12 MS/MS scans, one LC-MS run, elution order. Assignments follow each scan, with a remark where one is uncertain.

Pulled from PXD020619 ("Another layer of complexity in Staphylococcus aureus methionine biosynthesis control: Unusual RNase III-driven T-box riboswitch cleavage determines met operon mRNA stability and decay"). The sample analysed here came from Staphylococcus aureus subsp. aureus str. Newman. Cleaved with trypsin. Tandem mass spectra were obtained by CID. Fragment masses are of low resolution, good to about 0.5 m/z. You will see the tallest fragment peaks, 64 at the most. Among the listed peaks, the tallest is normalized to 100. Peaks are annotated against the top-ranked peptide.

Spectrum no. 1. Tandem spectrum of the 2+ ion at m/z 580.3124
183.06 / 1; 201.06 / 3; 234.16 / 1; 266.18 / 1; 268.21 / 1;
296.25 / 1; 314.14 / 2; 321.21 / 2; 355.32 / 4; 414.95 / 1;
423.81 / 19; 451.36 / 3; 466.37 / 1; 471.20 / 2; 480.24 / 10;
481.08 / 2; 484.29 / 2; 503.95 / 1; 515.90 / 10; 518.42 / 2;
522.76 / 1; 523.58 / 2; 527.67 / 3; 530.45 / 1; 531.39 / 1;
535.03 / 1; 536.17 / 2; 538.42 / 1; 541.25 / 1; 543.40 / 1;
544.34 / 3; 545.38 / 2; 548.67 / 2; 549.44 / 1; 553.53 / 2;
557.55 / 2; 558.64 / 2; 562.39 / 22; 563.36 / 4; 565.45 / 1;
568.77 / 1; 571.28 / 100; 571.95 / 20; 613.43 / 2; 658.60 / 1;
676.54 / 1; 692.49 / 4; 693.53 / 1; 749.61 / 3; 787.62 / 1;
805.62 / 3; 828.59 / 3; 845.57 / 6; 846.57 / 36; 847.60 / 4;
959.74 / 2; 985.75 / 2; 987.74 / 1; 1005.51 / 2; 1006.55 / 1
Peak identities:
* 355.32 = y3
* 484.29 = y4
* 613.43 = y5
* 749.61 = y6
* 846.57 = y7
* 423.81 = y7 2+
* 480.24 = y8 2+
* 515.90 = y9 2+
* 201.06 = b2
* 805.62 = b7
* 1005.51 = b9
* 828.59 = y7-H2O
* 571.28 = p-H2O 2+
* 847.60 = y7 13C
* 1006.55 = b9 13C
Putative IDs:
1) EALPK(+8.01)EEAEK(+8.01)	99%

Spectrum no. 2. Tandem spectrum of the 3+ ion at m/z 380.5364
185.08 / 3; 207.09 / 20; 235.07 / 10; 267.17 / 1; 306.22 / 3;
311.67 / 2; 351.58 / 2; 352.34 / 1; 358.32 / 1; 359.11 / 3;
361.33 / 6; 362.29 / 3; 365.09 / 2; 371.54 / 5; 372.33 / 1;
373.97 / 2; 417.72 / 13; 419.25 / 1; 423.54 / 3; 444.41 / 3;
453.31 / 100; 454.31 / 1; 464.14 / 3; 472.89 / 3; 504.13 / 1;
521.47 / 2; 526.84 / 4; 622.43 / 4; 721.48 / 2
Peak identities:
* 622.43 = y6
* 311.67 = y6 2+
* 721.48 = y7
* 417.72 = y8 2+
* 453.31 = y9 2+
* 526.84 = y10 2+
* 235.07 = b2
* 306.22 = b3
* 444.41 = y9-H2O 2+
* 207.09 = a2
Putative IDs:
1) SFALVGGEHSK(+8.01)	99%

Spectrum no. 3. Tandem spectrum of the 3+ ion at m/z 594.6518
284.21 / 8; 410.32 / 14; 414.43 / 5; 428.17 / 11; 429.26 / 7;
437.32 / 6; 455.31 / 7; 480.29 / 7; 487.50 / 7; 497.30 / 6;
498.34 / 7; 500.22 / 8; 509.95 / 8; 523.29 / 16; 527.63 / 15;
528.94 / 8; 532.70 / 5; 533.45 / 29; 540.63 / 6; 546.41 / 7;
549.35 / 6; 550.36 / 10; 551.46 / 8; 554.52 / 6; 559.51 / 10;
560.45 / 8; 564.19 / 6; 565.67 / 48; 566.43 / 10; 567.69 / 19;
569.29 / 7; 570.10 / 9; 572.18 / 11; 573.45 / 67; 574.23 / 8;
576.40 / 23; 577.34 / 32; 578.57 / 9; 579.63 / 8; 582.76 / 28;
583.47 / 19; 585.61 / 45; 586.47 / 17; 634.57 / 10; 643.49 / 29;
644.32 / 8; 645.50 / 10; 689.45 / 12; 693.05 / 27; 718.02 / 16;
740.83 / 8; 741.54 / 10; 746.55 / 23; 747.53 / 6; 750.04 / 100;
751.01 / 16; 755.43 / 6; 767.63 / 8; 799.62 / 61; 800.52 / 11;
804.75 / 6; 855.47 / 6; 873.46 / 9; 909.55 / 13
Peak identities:
* 410.32 = y4
* 546.41 = y5
* 645.50 = y6
* 746.55 = y7
* 909.55 = y8
* 455.31 = y8 2+
* 570.10 = y10 2+
* 643.49 = y11 2+
* 693.05 = y12 2+
* 750.04 = y13 2+
* 799.62 = y14 2+
* 565.67 = y15 3+
* 284.21 = b3
* 497.30 = b5
* 873.46 = b8
* 437.32 = b8 2+
* 569.29 = b10 2+
* 480.29 = b5-NH3
* 855.47 = b8-H2O
* 747.53 = y7 13C
Putative IDs:
1) SPVNVM(+15.99)QTYTVK(+8.01)PGTK(+8.01)	99%

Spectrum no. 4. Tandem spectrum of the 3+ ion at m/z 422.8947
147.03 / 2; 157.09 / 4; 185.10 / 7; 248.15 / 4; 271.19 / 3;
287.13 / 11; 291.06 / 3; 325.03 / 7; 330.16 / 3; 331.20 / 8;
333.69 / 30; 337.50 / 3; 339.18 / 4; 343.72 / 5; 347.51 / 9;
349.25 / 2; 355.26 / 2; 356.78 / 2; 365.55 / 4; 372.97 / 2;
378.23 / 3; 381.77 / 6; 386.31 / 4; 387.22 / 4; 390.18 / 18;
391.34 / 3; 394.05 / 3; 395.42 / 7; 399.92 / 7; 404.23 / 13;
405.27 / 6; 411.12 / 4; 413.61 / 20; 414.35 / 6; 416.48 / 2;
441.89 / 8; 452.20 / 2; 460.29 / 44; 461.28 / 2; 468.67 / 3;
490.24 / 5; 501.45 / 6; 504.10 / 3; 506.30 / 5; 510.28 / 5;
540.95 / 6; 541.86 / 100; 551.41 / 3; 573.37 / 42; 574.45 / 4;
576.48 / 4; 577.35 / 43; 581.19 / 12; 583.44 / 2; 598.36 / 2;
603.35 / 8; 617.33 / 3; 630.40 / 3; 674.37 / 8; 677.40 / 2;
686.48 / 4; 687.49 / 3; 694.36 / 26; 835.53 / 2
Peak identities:
* 147.03 = y1
* 331.20 = y3
* 460.29 = y4
* 573.37 = y5
* 287.13 = y5 2+
* 686.48 = y6
* 343.72 = y6 2+
* 540.95 = y9 2+
* 598.36 = y10 2+
* 581.19 = b5
* 694.36 = b6
* 347.51 = b6 2+
* 404.23 = b7 2+
* 461.28 = y4 13C
* 574.45 = y5 13C
Putative IDs:
1) AN(+0.98)HEQIIEAIK	60%
2) ANHEQ(+0.98)IIEAIK	40%
The fragments leave the site open.

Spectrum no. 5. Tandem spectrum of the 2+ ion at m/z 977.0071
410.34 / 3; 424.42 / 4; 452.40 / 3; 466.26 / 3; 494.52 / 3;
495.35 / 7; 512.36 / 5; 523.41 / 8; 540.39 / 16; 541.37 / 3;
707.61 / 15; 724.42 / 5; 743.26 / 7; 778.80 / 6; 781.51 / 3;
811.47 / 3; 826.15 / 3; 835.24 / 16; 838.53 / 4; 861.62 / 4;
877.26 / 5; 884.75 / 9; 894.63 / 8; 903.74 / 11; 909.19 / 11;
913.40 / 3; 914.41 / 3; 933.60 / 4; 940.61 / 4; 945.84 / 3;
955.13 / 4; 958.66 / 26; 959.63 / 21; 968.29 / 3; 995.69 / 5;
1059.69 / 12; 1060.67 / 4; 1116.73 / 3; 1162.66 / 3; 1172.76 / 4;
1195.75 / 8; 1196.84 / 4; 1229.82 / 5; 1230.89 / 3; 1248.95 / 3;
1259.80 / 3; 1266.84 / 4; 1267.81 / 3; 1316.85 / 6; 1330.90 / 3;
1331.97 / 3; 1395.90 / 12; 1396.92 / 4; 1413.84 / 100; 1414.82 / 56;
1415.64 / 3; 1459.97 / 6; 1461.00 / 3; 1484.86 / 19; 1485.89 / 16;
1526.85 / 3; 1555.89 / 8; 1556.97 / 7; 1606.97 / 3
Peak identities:
* 494.52 = y4
* 724.42 = y6
* 861.62 = y7
* 958.66 = y8
* 1059.69 = y9
* 1172.76 = y10
* 1259.80 = y11
* 1316.85 = y12
* 1413.84 = y13
* 707.61 = y13 2+
* 1484.86 = y14
* 1555.89 = y15
* 835.24 = y16 2+
* 884.75 = y17 2+
* 540.39 = b6
* 781.51 = b9
* 894.63 = b10
* 995.69 = b11
* 1229.82 = b13
* 1330.90 = b14
* 1459.97 = b15
* 1606.97 = b16
* 903.74 = b18 2+
* 940.61 = y8-H2O
* 1395.90 = y13-H2O
* 452.40 = b5-NH3
* 523.41 = b6-NH3
* 512.36 = a6
* 968.29 = p-H2O 2+
* 541.37 = b6 13C
* 959.63 = y8 13C
* 1060.67 = y9 13C
* 1230.89 = b13 13C
* 1331.97 = b14 13C
* 1414.82 = y13 13C
* 1461.00 = b15 13C
* 1485.89 = y14 13C
* 1556.97 = y15 13C
Putative IDs:
1) GQVLAAPGSITPHTEFKAE	99%

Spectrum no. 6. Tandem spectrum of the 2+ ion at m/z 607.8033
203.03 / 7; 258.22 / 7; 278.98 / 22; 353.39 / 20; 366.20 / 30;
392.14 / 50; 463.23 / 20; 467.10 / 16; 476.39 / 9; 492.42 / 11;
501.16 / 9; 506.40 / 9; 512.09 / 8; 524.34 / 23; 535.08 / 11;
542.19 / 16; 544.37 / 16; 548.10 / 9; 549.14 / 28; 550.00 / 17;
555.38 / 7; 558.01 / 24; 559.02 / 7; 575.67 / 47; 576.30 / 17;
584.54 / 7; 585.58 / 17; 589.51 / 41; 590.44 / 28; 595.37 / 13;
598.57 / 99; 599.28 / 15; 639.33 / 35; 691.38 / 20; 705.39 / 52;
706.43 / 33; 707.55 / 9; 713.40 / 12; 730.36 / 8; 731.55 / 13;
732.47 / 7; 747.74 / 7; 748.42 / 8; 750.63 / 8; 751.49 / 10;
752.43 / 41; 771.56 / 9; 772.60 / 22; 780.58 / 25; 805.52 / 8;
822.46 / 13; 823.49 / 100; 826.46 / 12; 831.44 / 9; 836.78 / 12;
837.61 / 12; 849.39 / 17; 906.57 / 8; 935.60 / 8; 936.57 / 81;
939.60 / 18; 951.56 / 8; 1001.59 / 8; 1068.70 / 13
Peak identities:
* 366.20 = y3
* 524.34 = y5
* 639.33 = y6
* 752.43 = y7
* 823.49 = y8
* 936.57 = y9
* 278.98 = b2
* 392.14 = b3
* 463.23 = b4
* 576.30 = b5
* 691.38 = b6
* 748.42 = b7
* 849.39 = b8
* 730.36 = b7-H2O
* 831.44 = b8-H2O
* 598.57 = p-H2O 2+
Putative IDs:
1) MM(+15.99)IALDGTPNK(+8.01)	75%
2) M(+15.99)MIALDGTPNK(+8.01)	20%
The fragments leave the site open.

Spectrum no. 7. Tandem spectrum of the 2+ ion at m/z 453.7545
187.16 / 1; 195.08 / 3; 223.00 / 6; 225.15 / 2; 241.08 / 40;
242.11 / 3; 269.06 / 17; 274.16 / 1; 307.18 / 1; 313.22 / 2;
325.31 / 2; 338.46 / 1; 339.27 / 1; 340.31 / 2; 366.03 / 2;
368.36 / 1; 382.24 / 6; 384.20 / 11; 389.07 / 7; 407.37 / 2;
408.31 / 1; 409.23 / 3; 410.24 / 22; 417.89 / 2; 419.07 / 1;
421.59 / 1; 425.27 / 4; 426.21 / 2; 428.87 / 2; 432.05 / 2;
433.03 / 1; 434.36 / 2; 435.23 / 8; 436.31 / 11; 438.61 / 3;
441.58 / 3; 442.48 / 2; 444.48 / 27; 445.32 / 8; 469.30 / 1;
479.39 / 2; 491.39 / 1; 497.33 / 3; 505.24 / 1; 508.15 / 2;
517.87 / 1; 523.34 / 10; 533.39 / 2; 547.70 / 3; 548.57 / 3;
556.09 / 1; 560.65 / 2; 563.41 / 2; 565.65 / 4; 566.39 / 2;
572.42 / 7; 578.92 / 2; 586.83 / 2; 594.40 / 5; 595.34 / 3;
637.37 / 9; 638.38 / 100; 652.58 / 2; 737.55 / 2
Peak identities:
* 436.31 = y3
* 637.37 = b5
Putative IDs:
1) EVLER(+10.01)DK(+8.01)	70%

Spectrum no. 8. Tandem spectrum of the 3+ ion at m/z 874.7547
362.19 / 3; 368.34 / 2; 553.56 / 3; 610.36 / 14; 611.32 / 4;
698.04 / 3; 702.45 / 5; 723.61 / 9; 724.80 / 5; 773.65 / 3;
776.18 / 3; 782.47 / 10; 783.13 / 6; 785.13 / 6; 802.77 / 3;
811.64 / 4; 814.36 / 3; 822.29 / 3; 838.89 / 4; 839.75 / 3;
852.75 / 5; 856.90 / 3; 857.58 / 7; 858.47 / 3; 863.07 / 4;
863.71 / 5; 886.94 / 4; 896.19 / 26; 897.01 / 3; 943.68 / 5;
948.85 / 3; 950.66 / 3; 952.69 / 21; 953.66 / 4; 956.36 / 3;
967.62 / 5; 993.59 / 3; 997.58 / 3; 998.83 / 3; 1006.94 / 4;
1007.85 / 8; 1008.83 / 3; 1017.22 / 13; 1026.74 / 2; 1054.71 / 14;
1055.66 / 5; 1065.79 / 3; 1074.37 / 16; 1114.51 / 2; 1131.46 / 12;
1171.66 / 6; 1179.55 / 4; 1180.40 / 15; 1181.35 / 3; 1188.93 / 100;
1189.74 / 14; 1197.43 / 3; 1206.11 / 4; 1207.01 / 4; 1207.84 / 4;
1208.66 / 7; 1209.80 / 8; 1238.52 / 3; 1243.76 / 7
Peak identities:
* 368.34 = y4
* 553.56 = y6
* 610.36 = y7
* 723.61 = y8
* 852.75 = y9
* 967.62 = y10
* 1054.71 = y11
* 782.47 = y16 2+
* 896.19 = y18 2+
* 952.69 = y19 2+
* 1017.22 = y20 2+
* 1074.37 = y21 2+
* 1131.46 = y22 2+
* 1188.93 = y23 2+
* 785.13 = b14 2+
* 702.45 = b6-NH3
* 611.32 = y7 13C
* 724.80 = y8 13C
* 1055.66 = y11 13C
Putative IDs:
1) FVDNNEINIDHTGVSDELGGQGVGK(+8.01)	99%

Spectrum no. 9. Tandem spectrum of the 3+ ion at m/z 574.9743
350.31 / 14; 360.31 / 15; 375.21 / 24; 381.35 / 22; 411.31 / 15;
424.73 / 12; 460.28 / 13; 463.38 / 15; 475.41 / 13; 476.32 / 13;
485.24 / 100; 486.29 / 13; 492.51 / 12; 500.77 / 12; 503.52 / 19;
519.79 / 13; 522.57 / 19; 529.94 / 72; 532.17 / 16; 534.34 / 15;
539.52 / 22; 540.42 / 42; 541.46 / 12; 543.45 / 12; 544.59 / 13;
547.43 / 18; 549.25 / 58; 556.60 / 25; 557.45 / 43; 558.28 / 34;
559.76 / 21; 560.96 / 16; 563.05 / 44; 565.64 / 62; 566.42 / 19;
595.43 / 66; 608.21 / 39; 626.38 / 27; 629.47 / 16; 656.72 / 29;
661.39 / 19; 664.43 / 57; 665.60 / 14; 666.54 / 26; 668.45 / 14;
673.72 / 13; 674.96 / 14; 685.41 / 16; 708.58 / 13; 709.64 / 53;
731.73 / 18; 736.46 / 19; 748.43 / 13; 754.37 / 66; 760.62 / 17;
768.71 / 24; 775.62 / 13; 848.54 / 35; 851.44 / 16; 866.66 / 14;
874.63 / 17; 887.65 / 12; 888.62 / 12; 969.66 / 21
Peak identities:
* 411.31 = y3
* 595.43 = y5
* 709.64 = y6
* 969.66 = y8
* 485.24 = y8 2+
* 549.25 = y9 2+
* 350.31 = b3
* 463.38 = b4
* 626.38 = b5
* 754.37 = b6
* 851.44 = b7
* 736.46 = b6-H2O
Putative IDs:
1) VSYLYQPYNPSILR(+10.01)	99%

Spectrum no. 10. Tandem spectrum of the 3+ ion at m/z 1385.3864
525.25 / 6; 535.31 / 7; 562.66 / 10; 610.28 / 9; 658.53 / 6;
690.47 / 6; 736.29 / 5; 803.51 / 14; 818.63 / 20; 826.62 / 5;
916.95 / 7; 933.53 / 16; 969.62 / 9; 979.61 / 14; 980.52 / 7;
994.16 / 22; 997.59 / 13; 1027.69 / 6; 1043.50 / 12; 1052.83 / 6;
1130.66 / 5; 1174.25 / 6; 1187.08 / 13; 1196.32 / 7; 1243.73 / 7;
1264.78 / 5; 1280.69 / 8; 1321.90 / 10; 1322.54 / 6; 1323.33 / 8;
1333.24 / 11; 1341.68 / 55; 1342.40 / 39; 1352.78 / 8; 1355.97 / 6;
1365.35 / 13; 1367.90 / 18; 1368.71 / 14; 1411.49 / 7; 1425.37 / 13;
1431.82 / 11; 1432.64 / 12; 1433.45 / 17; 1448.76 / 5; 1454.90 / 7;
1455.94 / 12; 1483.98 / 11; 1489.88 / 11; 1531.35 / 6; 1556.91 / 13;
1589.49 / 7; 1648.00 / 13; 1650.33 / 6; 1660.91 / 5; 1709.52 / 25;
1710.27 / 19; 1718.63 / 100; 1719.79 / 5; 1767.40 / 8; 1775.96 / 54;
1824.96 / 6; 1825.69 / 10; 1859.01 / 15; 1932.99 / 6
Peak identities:
* 562.66 = y5
* 690.47 = y6
* 818.63 = y7
* 933.53 = y8
* 1431.82 = y13
* 1648.00 = y15
* 1859.01 = y17
* 994.16 = y18 2+
* 1187.08 = y22 2+
* 1243.73 = y23 2+
* 1341.68 = y25 2+
* 1718.63 = y33 2+
* 1824.96 = y35 2+
* 1531.35 = y29-H2O 2+
* 1709.52 = y33-H2O 2+
* 1454.90 = b14-H2O
* 1455.94 = b14-NH3
Putative IDs:
1) QTIYVNPSGDNVIAPVLTGN(+0.98)LKPNTDSNALIDQQNTSIK	60%
2) QTIYVNPSGDNVIAPVLTGNLKPN(+0.98)TDSNALIDQQNTSIK	10%
3) QTIYVNPSGDNVIAPVLTGNLKPNTDSN(+0.98)ALIDQQNTSIK	10%
4) QTIYVNPSGDNVIAPVLTGNLKPNTDSNALIDQQNTSIK via the M+1 peak	5%
Either deamidation, or the instrument picked a heavier isotope.

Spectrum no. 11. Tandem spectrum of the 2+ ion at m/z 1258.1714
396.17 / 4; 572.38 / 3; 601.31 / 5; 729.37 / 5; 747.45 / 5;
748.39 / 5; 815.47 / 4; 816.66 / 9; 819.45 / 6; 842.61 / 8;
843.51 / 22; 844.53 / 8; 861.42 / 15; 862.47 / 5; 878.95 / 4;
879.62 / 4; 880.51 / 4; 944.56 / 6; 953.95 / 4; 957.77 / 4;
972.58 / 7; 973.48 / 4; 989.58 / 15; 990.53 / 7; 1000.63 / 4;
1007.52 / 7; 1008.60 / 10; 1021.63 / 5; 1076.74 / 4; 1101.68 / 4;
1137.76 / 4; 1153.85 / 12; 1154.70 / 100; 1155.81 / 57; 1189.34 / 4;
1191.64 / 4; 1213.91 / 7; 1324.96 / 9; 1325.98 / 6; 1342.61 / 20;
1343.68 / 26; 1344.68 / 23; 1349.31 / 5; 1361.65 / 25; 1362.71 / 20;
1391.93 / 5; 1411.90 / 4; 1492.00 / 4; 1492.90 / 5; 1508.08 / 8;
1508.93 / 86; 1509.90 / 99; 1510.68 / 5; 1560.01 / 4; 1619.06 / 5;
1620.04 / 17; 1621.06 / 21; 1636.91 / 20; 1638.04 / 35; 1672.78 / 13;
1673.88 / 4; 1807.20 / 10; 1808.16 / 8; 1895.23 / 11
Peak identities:
* 396.17 = y4
* 843.51 = y8
* 1154.70 = y11
* 1324.96 = y13
* 1411.90 = y14
* 1508.93 = y15
* 1636.91 = y16
* 1807.20 = y18
* 879.62 = b8
* 1007.52 = b9
* 1191.64 = b11
* 1361.65 = b13
* 1560.01 = b15
* 1672.78 = b16
* 1137.76 = y11-NH3
* 1492.00 = y15-NH3
* 1619.06 = y16-H2O
* 1620.04 = y16-NH3
* 748.39 = b7-H2O
* 861.42 = b8-H2O
* 989.58 = b9-H2O
* 1343.68 = b13-H2O
* 1076.74 = a10
* 844.53 = y8 13C
* 862.47 = b8-H2O 13C
* 1155.81 = y11 13C
* 1325.98 = y13 13C
* 1362.71 = b13 13C
* 1509.90 = y15 13C
* 1621.06 = y16-NH3 13C
* 1673.88 = b16 13C
* 1808.16 = y18 13C
Putative IDs:
1) METLFSGIQPSGIPTIGNYIGALK(+8.01)	90%

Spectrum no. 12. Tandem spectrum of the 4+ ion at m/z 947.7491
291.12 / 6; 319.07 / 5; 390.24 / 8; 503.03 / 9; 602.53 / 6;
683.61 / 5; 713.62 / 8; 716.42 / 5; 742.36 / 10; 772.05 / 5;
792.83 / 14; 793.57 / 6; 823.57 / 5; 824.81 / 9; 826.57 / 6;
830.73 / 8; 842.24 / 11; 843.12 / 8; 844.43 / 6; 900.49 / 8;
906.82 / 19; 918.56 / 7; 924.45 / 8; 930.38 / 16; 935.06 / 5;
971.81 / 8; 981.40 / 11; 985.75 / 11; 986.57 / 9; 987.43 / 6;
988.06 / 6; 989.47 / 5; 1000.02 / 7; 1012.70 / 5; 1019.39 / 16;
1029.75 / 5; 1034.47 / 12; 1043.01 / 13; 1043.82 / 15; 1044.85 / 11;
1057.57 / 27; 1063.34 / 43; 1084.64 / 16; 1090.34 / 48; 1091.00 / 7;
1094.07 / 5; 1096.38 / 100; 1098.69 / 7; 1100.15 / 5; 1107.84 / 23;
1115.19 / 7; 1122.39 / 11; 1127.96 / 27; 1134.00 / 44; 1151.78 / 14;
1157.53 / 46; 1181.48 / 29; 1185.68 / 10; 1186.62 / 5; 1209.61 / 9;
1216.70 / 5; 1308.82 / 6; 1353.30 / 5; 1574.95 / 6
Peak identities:
* 989.47 = y9
* 742.36 = y14 2+
* 792.83 = y15 2+
* 842.24 = y16 2+
* 906.82 = y17 2+
* 985.75 = y19 2+
* 1043.01 = y20 2+
* 1107.84 = y21 2+
* 1181.48 = y22 2+
* 830.73 = y23 3+
* 1063.34 = y29 3+
* 1096.38 = y30 3+
* 1157.53 = y32 3+
* 319.07 = b2
* 503.03 = b4
* 1185.68 = b10
* 1574.95 = b13
* 1098.69 = y21-H2O 2+
* 981.40 = y27-H2O 3+
* 1094.07 = b19-H2O 2+
* 291.12 = a2
* 1034.47 = y20-H2O 2+ or y20-NH3 2+
* 1134.00 = y31 3+ or b31 3+
* 1186.62 = b10 13C
Putative IDs:
1) (+26.02)-EYAIVNLDQLNKFEDGTEVTPALLVESGVVKNEK	65%